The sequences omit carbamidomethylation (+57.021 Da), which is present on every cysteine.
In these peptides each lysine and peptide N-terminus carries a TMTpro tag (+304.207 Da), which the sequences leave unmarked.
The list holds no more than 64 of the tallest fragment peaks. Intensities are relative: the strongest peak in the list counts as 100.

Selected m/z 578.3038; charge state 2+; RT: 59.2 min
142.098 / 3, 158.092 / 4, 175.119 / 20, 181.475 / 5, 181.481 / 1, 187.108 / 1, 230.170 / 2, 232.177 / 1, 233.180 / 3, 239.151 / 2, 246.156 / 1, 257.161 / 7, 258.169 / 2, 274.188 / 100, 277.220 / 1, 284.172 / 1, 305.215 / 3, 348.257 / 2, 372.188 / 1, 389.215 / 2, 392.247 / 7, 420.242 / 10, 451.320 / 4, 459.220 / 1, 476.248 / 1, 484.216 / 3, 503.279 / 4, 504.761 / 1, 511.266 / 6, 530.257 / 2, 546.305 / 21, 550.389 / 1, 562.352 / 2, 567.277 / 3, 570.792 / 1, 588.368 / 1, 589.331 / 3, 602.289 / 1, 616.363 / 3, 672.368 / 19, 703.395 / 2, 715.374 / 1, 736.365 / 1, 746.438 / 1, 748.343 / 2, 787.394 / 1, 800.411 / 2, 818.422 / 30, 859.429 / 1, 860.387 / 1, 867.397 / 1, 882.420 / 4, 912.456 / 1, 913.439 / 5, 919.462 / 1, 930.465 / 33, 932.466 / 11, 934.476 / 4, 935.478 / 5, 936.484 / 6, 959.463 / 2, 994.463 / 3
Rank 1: DM[Oxidation]LSDVR
Confidence: 99%
Competing matches: none found
Mass error: +0.4 ppm; Cleavages seen: 6 of 6; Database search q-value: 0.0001; Residues whose order the peaks leave open: none
Interpreted peaks: {"y2": 274.19, "b5-CH4SO": 818.42, "parent-CH4SO²⁺": 546.31, "y1": 175.12, "y6-CH4SO": 672.37, "b1": 420.24, "a1": 392.25, "y2-NH3": 257.16, "y1-NH3": 158.09, "b5": 882.42, "b2-CH4SO": 503.28, "b2": 567.28, "b3-CH4SO": 616.36, "whole tag": 305.22, "y5": 589.33, "y3": 389.22, "b4-CH4SO": 703.40, "y4": 476.25, "y4-NH3": 459.22, "y6": 736.37, "y3-NH3": 372.19}

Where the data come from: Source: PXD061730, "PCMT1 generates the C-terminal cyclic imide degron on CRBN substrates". Organisms in this study: Homo sapiens and Mus musculus. Conditions of this sample: run type: fraction series; material: hippocampus; tmt channels: wild type and Crbn knockout mice (4 each); fraction: 7. The protease here was trypsin. Acquisition: HCD on Orbitrap Eclipse.